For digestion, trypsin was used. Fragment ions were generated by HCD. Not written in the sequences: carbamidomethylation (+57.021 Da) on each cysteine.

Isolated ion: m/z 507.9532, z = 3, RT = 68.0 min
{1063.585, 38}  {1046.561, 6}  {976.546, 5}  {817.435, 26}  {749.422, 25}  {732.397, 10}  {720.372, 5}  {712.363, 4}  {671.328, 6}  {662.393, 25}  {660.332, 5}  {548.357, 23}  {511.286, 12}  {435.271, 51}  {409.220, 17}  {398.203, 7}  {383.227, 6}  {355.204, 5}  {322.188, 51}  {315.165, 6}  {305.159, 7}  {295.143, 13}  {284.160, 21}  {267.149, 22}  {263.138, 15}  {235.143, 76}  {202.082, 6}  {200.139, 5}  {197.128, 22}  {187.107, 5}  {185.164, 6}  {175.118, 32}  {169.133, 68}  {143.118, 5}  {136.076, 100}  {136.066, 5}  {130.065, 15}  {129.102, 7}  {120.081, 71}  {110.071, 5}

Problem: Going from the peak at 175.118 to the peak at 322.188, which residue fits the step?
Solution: The peaks are 147.070 apart, matching phenylalanine (F) with residue mass 147.068.

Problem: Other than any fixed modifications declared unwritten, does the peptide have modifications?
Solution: None to report.

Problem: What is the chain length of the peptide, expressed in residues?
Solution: It has 14 residues.

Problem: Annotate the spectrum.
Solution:
175.118 → y1+
322.188 → y2+
435.271 → y3+
548.357 → y4+
662.393 → y5+
749.422 → y6+
976.546 → y9+
1063.585 → y10+
263.138 → b2+
660.332 → b7+
305.159 → y2-NH3+
732.397 → y6-NH3+
1046.561 → y10-NH3+
235.143 → a2+
169.133 → internal-PV-CO
187.107 → internal-VS
197.128 → internal-PV
202.082 → internal-SN
284.160 → internal-PVS
315.165 → internal-LSN
398.203 → internal-PVSGG
511.286 → internal-PVSGGL
120.081 → imm. F
136.076 → imm. Y

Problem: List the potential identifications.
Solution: VYPVSGGLSNLLFR
Posterior probability: 0.99

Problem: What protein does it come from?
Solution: Choline/ethanolamine kinase (CHKB, Q9Y259), residues 71 to 84.

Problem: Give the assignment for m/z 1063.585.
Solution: Ion y10+ is the peak at m/z 1063.585: the last 10 residues (SGGLSNLLFR), charge 1+.